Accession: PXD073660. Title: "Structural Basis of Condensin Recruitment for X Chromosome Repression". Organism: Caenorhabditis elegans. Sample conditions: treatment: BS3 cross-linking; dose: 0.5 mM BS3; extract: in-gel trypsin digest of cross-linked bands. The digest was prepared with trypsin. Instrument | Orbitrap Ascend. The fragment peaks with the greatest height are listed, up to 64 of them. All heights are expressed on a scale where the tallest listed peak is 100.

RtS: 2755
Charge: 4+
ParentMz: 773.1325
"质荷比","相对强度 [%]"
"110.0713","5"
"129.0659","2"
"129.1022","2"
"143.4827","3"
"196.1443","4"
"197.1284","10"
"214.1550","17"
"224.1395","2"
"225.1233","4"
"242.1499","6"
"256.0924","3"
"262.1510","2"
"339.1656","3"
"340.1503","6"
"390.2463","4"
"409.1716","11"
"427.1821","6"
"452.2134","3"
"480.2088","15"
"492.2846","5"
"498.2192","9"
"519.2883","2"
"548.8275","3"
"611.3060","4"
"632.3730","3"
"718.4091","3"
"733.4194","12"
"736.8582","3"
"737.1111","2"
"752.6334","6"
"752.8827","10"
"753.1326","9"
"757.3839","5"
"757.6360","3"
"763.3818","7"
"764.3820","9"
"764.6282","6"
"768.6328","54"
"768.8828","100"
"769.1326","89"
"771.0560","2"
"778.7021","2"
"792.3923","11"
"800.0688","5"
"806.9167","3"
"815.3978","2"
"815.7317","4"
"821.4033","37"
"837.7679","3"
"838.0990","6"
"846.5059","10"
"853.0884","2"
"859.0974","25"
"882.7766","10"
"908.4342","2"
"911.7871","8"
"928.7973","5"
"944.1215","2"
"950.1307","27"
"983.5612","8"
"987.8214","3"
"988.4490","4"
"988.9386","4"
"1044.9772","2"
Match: QIDSALSSGTVM[Oxidation]RDSNGEEIHLTLESRK 0.99
Mods: oxidation on M12; Mass error: -2.8 ppm; Share of listed intensity explained: 76%; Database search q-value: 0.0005; Protein: Condensin complex subunit dpy-26 (dpy-26, G5EGE9); Protein positions: 121-148; Taxon: Caenorhabditis elegans; Precursor neutral mass: 3088.501 Da; Order taken from the database: G9-D14, S15-E19, S26-K28
Peak labels: imm. H (110.0713); y1-H2O (129.1022); a2 (214.1550); b2-H2O (224.1395); b2-NH3 (225.1233); b2 (242.1499); b3-H2O (339.1656); b3-NH3 (340.1503); y3 (390.2463); b4-NH3 (427.1821); y8 2+ (492.2846); b5-NH3 (498.2192); y4 (519.2883); y9 2+ (548.8275); b6-NH3 (611.3060); y5 (632.3730); y6 (733.4194); y20 3+ (763.3818); precursor-H2O 4+ (768.6328); precursor-NH3 4+ (768.8828); precursor-NH3 4+ isotope (769.1326); y21 3+ (792.3923); y14 2+ (806.9167); y22 3+ (821.4033); y7 (846.5059); y23 3+ (859.0974); y24 3+ (882.7766); y25 3+ (911.7871); y26 3+ (950.1307); y8 (983.5612); y27 3+ (987.8214); b20-H2O 2+ (1044.9772)